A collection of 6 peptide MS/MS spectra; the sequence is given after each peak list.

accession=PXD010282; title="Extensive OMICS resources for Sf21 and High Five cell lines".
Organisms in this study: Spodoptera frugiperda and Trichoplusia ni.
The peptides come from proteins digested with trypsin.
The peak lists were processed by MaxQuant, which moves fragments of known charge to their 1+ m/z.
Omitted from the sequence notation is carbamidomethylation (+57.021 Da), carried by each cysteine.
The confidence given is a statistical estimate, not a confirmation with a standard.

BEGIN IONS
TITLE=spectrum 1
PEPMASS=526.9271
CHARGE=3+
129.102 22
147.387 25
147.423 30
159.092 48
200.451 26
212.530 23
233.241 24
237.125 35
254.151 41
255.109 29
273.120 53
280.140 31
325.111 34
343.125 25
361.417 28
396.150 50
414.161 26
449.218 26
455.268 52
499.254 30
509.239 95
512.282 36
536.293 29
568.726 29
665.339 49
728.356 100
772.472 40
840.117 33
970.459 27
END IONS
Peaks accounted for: y8 728.36, int(PPGQE) 509.24, b6 665.34, Imm-W 159.09, y6 512.28, b5 536.29, y1-H2O 129.10
Shortlist:
1) RPPGQEWSEGGPPGK	0.90
Molecular formula: C69H103N21O22 | Error: +0.5 ppm | Bond coverage: 4 of 14 | Observed mass: 1577.759 Da | Stretches of unproven order: R1-Q5, S8-E9, G10-K15

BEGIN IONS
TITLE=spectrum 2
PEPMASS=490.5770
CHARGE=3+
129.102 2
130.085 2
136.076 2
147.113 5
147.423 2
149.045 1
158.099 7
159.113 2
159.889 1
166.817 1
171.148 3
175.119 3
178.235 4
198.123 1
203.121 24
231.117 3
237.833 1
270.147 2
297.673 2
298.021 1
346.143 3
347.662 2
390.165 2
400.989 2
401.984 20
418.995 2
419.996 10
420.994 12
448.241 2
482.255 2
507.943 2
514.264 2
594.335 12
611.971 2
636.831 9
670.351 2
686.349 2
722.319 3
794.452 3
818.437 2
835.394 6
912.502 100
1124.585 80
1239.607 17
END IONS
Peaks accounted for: y9 912.50, y11 1124.59, a2 203.12, y12 1239.61, b2 231.12, y1 175.12, b3 346.14, y9-NH3++ 448.24, y10++ 514.26
Shortlist:
1) MVDPDPSARPSAAR	0.90
Molecular formula: C60H100N20O21S | Error: -0.1 ppm | Bond coverage: 5 of 13 | Observed mass: 1468.709 Da | Stretches of unproven order: M1-V2, P6-A13

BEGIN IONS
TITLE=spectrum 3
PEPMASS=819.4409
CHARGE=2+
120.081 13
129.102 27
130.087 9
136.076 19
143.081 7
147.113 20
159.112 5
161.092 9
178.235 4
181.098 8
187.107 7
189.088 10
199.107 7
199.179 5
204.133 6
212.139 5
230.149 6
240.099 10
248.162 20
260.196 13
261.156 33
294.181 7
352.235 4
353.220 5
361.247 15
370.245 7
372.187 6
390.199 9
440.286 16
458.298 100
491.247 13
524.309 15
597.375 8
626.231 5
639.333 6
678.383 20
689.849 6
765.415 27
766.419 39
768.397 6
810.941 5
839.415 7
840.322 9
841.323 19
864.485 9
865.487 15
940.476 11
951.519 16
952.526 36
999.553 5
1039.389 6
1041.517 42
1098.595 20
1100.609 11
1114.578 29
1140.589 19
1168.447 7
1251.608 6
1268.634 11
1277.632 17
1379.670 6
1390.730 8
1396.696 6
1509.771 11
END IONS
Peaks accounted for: y9 1041.52, b10 1114.58, y1-H2O 129.10, y2 248.16, y1 147.11, Imm-Y 136.08, y10 1140.59, b11 1277.63, y4 524.31, y3 361.25, y13 1509.77, y11 1268.63, y8 940.48, y1-NH3 130.09, b12 1390.73, b5 597.38, y7 839.42, b3 370.25, y12-H2O++ 689.85, y5 639.33, y12-NH3 1379.67, y12 1396.70, y2-H2O 230.15, y11-NH3 1251.61, b3-NH3 353.22, precursor-NH3++ 810.94, b9 999.55, b3-H2O 352.24
Shortlist:
1) KLQQVTTAEDYLTK	0.99
Molecular formula: C72H120N18O25 | Error: +0.0 ppm | Bond coverage: 12 of 13 | Observed mass: 1636.867 Da | Stretches of unproven order: A8-E9

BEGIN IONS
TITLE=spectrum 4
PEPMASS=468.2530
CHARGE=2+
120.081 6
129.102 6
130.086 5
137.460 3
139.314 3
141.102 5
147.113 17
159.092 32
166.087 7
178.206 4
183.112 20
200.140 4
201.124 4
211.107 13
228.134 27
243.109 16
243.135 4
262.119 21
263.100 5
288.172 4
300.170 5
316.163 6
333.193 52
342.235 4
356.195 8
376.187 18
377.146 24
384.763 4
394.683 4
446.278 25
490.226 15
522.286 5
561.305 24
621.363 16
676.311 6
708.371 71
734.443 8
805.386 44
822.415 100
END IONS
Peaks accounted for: y6 822.42, y5 708.37, y2 333.19, y6-NH3 805.39, Imm-W 159.09, b2 228.13, y3 446.28, y4 561.31, int(NFD) 377.15, int(NF) 262.12, int(FDL) 376.19, y1 147.11, b4 490.23, b2-NH3 211.11, Imm-F 120.08, y1-H2O 129.10, y2-NH3 316.16, y1-NH3 130.09, int(FD) 263.10, int(LW) 300.17, a2 200.14
Shortlist:
1) INFDLWK	0.99
Molecular formula: C46H66N10O11 | Error: +0.2 ppm | Bond coverage: 6 of 6 | Observed mass: 934.491 Da | Stretches of unproven order: none

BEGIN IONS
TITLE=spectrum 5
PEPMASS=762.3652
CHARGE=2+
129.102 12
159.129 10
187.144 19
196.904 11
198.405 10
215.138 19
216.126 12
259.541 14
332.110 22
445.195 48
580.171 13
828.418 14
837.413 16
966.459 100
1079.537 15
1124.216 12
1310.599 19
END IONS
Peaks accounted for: y8 966.46, b4 445.20, int(TDD) 332.11, a2 187.14, b2 215.14, y7 837.41, y9 1079.54, y1-H2O 129.10
Shortlist:
1) ITDDIEDDFNAKK	0.90
Molecular formula: C65H102N16O26 | Error: +0.5 ppm | Bond coverage: 4 of 12 | Observed mass: 1522.716 Da | Stretches of unproven order: I1-T2, D7-K13

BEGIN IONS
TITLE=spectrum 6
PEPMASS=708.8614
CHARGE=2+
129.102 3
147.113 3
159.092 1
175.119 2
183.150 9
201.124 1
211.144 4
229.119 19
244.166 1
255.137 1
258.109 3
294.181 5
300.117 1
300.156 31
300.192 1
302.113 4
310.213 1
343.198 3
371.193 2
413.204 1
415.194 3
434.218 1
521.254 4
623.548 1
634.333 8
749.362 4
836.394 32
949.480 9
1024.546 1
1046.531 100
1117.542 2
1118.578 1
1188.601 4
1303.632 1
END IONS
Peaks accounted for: y9 1046.53, y7 836.39, b3 300.16, b2 229.12, y8 949.48, int(PI-CO) 183.15, y5 634.33, y6 749.36, int(PI) 211.14, y11 1188.60, y4 521.25, a4 343.20, int(DAA) 258.11, b4 371.19, y1 175.12, int(LSV) 300.19, a2 201.12, y3 434.22, int(PISD) 413.20, y12 1303.63
Shortlist:
1) LDAAPISDLSVCR	0.99
Molecular formula: C59H101N17O21S | Error: +0.3 ppm | Bond coverage: 11 of 12 | Observed mass: 1415.708 Da | Stretches of unproven order: V11-C12